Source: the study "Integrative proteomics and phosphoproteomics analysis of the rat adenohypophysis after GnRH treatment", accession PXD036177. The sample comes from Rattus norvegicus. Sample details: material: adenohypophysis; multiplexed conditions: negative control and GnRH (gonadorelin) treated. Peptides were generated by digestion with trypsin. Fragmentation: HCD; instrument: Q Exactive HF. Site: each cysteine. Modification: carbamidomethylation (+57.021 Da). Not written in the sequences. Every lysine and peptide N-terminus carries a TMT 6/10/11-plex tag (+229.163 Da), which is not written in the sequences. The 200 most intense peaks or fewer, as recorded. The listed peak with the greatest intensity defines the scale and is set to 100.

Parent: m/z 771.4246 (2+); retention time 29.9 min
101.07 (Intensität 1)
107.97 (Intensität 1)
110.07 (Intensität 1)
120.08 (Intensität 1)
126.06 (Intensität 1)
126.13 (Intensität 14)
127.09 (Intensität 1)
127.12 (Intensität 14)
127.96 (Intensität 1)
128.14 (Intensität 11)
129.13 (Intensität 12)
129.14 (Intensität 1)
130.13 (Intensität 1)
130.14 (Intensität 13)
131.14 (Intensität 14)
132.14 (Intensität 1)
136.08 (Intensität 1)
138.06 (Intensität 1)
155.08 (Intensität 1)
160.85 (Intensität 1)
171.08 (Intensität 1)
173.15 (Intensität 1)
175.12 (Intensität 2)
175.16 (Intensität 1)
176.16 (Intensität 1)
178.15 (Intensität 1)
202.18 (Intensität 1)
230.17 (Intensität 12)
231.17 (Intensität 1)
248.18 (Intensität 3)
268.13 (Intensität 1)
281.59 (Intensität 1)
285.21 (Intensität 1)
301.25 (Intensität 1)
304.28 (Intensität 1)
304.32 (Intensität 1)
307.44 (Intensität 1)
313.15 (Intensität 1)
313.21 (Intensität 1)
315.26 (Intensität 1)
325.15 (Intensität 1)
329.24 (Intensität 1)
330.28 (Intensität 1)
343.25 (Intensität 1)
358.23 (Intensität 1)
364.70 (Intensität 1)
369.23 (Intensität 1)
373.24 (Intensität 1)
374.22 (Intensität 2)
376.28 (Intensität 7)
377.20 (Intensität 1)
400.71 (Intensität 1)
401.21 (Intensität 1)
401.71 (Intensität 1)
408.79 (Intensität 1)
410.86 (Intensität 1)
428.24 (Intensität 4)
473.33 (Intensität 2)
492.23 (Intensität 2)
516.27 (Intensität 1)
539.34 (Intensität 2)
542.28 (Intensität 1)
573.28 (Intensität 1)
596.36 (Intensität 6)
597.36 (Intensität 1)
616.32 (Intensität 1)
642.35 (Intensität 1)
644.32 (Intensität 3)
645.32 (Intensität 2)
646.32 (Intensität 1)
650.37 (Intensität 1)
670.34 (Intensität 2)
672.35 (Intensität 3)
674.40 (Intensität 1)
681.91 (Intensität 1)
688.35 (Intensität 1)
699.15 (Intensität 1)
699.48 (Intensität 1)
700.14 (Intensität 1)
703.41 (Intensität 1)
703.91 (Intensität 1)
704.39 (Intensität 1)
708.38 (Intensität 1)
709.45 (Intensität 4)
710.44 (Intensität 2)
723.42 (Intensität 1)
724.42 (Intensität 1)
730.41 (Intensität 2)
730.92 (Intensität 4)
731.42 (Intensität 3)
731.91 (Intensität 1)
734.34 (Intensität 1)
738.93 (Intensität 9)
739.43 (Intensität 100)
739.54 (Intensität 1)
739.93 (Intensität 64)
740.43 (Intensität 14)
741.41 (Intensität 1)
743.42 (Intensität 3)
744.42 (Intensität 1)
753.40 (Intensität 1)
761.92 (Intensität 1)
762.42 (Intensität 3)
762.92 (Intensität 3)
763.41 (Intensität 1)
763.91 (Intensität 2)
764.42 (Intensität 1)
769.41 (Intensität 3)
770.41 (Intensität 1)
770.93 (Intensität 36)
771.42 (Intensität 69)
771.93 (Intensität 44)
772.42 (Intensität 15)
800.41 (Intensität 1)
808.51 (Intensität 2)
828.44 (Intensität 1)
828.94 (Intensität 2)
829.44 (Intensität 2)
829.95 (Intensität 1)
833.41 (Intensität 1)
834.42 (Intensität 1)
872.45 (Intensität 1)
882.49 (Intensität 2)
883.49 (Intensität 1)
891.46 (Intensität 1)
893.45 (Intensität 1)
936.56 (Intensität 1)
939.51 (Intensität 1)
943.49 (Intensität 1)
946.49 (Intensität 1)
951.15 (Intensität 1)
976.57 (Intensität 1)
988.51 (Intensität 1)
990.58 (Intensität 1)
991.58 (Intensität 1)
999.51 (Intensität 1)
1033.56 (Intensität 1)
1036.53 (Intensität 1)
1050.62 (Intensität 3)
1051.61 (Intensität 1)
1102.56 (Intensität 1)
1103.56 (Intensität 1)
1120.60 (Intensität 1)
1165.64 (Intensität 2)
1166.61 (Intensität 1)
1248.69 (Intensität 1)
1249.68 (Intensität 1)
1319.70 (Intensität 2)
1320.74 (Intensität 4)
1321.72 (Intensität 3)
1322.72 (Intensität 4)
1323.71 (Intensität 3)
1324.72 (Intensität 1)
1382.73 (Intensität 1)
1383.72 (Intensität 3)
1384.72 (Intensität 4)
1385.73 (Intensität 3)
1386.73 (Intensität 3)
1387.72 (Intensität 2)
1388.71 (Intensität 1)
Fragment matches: 376.28 [y1], 539.34 [y2], 596.36 [y3], 709.45 [y4], 808.51 [y5], 936.56 [y6], 1050.62 [y7], 1165.64 [y8], 377.20 [b1], 492.23 [b2], 734.34 [b4], 833.41 [b5], 946.49 [b6], 428.24 [b2-CH4SO], 542.28 [b3-CH4SO], 670.34 [b4-CH4SO], 882.49 [b6-CH4SO], 939.51 [b7-CH4SO], 739.43 [parent-CH4SO^2+], 762.42 [parent-H2O^2+], 762.92 [parent-NH3^2+], 771.42 [parent^2+], 101.07 [Q immonium], 136.08 [Y immonium], 230.17 [intact tag], 126.13 [reporter ion], 127.12 [reporter ion], 128.14 [reporter ion], 129.13 [reporter ion], 129.14 [reporter ion], 130.13 [reporter ion], 130.14 [reporter ion], 131.14 [reporter ion], 132.14 [reporter ion isotope], 231.17 [intact tag isotope], 597.36 [y3 isotope], 739.93 [parent-CH4SO^2+ isotope], 740.43 [parent-CH4SO^2+ 2nd isotope], 771.93 [parent^2+ isotope], 772.42 [parent^2+ 2nd isotope], 883.49 [b6-CH4SO isotope]
Ranking:
1. M(+15.99)DNQVLGYK 0.99
Error: +1.4 ppm | Bonds covered: 8 of 8 | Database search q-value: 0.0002 | Measured neutral mass: 1540.835 Da